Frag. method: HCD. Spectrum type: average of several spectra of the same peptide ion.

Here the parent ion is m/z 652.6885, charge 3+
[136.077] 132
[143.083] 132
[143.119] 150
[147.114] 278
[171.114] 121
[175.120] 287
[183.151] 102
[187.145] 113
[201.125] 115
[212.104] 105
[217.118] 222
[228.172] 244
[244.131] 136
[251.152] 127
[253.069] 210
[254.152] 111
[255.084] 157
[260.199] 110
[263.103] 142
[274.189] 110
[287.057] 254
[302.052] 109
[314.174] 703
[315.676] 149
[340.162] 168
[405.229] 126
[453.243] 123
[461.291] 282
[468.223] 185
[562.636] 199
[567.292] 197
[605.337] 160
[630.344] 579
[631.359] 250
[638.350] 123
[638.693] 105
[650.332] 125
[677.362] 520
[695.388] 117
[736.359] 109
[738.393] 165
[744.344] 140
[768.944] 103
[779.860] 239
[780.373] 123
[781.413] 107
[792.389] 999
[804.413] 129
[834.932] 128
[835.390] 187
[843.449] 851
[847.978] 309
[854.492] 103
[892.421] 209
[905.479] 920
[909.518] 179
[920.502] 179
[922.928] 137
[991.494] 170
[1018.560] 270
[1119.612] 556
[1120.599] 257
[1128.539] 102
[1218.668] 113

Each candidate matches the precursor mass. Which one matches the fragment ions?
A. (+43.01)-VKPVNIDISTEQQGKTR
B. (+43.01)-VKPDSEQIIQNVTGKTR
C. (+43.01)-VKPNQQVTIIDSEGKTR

Select C ((+43.01)-VKPNQQVTIIDSEGKTR). The b and y ions that match come to 5 for A, 4 for B and 12 for C.

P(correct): 0.85
Runners-up: VK(+43.01)PNQQVTIIDSEGKTR (0.10)
Fragment assignments (first sequence): 175.120 -> y1; 461.291 -> y4; 677.362 -> y6; 792.389 -> y7; 905.479 -> y8; 453.243 -> y8²⁺; 1018.560 -> y9; 1119.612 -> y10; 1218.668 -> y11; 843.449 -> y15²⁺; 562.636 -> y15³⁺; 605.337 -> y16³⁺; 143.083 -> b1; 738.393 -> b6; 834.932 -> y15-NH3²⁺; 254.152 -> b2-NH3; 920.502 -> b8-H2O; 631.359 -> b11-H2O²⁺; 201.125 -> VT internal; 212.104 -> PN internal; 340.162 -> PNQ internal; 468.223 -> PNQQ internal; 567.292 -> PNQQV internal; 1120.599 -> y10 isotope